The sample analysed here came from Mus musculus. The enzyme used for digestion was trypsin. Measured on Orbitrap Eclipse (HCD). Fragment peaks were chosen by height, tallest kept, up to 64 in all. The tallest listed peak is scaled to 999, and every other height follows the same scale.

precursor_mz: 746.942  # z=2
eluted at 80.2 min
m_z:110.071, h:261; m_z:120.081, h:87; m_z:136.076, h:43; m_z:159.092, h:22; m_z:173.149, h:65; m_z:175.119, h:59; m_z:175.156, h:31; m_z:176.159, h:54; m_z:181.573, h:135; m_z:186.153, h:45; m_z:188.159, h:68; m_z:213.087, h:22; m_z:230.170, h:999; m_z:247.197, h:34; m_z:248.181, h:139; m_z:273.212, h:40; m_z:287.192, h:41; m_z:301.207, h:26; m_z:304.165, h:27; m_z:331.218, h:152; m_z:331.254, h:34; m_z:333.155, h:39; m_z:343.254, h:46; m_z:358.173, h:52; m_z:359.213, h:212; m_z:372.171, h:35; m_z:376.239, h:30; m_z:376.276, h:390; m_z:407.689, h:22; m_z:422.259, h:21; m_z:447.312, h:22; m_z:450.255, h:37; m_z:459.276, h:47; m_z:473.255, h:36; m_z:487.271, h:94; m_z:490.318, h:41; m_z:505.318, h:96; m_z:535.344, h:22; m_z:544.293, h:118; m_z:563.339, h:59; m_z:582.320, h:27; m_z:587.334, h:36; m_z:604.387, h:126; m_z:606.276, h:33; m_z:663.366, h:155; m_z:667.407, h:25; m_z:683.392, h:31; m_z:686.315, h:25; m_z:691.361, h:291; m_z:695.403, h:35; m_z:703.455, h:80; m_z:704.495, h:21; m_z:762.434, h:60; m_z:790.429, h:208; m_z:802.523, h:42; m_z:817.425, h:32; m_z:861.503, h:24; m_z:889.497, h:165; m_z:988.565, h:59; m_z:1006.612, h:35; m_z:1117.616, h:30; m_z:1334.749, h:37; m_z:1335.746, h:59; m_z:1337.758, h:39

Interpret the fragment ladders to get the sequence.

Charge 2+ and m/z 746.942 put the neutral mass of the precursor at 1491.869 Da.

From the C-terminus, the y series, with water plus one proton (19.018) as its origin:
y1 376.276: +357.258 = K(+229.16)
y2 505.318: +129.042 = E
y3 604.387: +99.069 = V
y4 703.455: +99.068 = V
y5 802.523: +99.068 = V
y7 1006.612: +204.089 = maybe F + G; order not shown
The last y ion falls 486.26 short of MH+, which corresponds to maybe A + W, or C(+57.02) + P, or E + Q, after taking off the terminal +229.16; order not shown

Stepping through the b ions from the N-terminus, beginning from a proton (1.007):
b1 359.213: +358.206 = E with the terminal +229.16
b2 487.271: +128.058 = Q
b3 544.293: +57.022 = G
b4 691.361: +147.068 = F
b5 790.429: +99.068 = V
b6 889.497: +99.068 = V
b7 988.565: +99.068 = V
b8 1117.616: +129.051 = E
What remains between the final b ion and the whole peptide (MH+, less water)? 357.25 = K(+229.16)

Calculated mass 1491.870 Da; matched peptide [+229.1629]-EQGFVVVEK[+229.1629].

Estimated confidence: 99%
Marked peaks:
mz,ion
120.081,imm F
230.170,cleaved tag
304.165,internal GFV
331.218,a1
333.155,internal QGF
359.213,b1
376.276,y1
459.276,a2
487.271,b2
505.318,y2
544.293,b3
604.387,y3
663.366,a4
691.361,b4
703.455,y4
762.434,a5
790.429,b5
802.523,y5
861.503,a6
889.497,b6
988.565,b7
1006.612,y7
1117.616,b8